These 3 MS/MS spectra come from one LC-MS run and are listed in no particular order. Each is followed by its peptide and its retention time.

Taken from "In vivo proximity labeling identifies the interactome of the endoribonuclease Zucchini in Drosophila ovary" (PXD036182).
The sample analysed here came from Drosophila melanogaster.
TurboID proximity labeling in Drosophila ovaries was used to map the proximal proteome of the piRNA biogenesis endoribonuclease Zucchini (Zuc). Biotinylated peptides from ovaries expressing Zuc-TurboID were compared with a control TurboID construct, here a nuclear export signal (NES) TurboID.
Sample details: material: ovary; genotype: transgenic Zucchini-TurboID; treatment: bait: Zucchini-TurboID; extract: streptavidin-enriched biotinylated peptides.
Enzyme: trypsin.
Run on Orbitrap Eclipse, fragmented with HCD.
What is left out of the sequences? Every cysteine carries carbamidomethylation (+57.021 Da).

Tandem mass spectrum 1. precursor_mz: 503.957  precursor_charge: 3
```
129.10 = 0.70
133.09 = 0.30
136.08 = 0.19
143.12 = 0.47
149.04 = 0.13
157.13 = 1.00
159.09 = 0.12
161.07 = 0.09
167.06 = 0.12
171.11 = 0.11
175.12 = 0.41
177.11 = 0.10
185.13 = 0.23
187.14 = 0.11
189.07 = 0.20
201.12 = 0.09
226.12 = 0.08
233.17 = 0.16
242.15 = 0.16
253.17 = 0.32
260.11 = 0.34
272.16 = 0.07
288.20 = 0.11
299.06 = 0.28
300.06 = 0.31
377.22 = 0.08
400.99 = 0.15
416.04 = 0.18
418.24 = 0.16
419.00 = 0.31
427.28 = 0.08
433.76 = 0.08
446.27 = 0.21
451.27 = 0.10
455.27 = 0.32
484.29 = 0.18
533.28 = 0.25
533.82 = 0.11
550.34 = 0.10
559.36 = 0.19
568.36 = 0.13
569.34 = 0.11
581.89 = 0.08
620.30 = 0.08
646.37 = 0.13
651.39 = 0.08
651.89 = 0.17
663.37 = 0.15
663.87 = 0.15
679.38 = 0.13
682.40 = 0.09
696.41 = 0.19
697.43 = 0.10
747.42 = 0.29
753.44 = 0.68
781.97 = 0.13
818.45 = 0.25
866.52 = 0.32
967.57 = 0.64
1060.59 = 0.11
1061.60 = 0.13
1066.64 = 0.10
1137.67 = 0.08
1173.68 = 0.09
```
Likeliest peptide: AIGMAVTLGHLGTIR (almost certain, 99%)
Peak annotations: 175.12 y1, 288.20 y2, 446.27 y4, 559.36 y5, 696.41 y6, 753.44 y7, 377.22 y7(2+), 866.52 y8, 433.76 y8(2+), 967.57 y9, 484.29 y9(2+), 1066.64 y10, 533.82 y10(2+), 1137.67 y11, 569.34 y11(2+), 663.37 y13(2+), 185.13 b2, 242.15 b3, 157.13 a2, 260.11 int(GMA), 272.16 int(AVT), 663.87 y13(2+) M+1
tR = 43.3 min

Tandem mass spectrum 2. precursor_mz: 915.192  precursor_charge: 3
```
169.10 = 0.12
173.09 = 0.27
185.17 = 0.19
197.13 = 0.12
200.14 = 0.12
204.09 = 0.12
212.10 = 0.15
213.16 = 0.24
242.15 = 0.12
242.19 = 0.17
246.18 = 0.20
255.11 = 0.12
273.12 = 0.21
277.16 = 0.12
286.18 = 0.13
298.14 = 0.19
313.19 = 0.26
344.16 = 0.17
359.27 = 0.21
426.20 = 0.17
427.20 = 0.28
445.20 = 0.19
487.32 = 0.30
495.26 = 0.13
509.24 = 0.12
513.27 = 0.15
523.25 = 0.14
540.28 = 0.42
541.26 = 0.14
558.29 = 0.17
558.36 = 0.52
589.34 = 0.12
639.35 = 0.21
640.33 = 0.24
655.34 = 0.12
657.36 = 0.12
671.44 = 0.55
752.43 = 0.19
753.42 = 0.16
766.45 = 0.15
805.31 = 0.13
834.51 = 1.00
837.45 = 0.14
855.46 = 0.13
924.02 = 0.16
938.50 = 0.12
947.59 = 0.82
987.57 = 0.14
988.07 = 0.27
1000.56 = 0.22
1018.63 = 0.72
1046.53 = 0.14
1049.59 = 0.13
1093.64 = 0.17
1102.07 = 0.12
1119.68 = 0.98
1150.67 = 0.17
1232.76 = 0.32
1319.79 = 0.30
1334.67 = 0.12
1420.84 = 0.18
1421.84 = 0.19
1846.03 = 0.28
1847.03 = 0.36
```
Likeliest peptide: ATGNTIVLKPAEQTSLTALYIAQLVK (almost certain, 99%)
Peak annotations: 246.18 y2, 359.27 y3, 487.32 y4, 558.36 y5, 671.44 y6, 834.51 y7, 947.59 y8, 1018.63 y9, 1119.68 y10, 1232.76 y11, 1319.79 y12, 1420.84 y13, 1846.03 y17, 987.57 y18(2+), 1093.64 y20(2+), 173.09 b2, 344.16 b4, 445.20 b5, 558.29 b6, 657.36 b7, 766.45 y14-17(2+), 212.10 b3-18, 427.20 b5-18, 540.28 b6-18, 541.26 b6-17, 639.35 b7-18, 640.33 b7-17, 752.43 b8-18, 753.42 b8-17, 1049.59 b11-17, 589.34 b12-18(2+), 169.10 int(PA), 185.17 int(IV-28), 213.16 int(IV), 242.15 int(QL), 242.19 int(LK), 255.11 int(TGN-18), 273.12 int(TGN), 277.16 int(LY), 286.18 int(LTA), 298.14 int(PAE), 313.19 int(IAQ), 426.20 int(PAEQ), 988.07 y18(2+) M+1, 1421.84 y13 M+1, 1847.03 y17 M+1
tR = 69.2 min

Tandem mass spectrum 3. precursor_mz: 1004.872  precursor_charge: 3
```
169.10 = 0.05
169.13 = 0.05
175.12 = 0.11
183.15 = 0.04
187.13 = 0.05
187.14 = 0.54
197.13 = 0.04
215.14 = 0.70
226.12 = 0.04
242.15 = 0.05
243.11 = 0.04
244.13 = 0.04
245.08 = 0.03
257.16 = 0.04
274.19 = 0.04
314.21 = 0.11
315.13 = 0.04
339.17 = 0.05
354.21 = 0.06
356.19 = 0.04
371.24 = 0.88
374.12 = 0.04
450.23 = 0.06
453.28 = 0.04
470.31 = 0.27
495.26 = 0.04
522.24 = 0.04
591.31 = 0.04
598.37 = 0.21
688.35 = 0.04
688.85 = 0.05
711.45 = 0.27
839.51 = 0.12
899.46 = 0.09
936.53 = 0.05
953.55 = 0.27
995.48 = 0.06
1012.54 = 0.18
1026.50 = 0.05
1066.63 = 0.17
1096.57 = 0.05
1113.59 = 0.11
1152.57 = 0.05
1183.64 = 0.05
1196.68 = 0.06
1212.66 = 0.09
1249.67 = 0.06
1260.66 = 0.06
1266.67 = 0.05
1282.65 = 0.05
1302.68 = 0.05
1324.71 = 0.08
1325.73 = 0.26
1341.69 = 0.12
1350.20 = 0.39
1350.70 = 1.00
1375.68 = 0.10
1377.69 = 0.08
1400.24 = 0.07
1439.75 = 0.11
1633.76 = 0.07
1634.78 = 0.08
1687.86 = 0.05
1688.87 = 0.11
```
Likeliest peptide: TLVPAMQARMLITFDEELNQLQVPVR (almost certain, 99%)
Peak annotations: 175.12 y1, 274.19 y2, 371.24 y3, 470.31 y4, 598.37 y5, 711.45 y6, 839.51 y7, 953.55 y8, 1066.63 y9, 1324.71 y11, 1439.75 y12, 1687.86 y14, 1350.20 y23(2+), 215.14 b2, 314.21 b3, 1212.66 b11, 1325.73 b12, 257.16 y2-17, 354.21 y3-17, 453.28 y4-17, 936.53 y8-17, 1341.69 y23-17(2+), 197.13 b2-18, 187.14 a2, 169.10 int(PA), 242.15 int(QL), 243.11 int(NQ), 245.08 int(DE), 356.19 int(LNQ), 374.12 int(DEE), 1350.70 y23(2+) M+1
tR = 81.9 min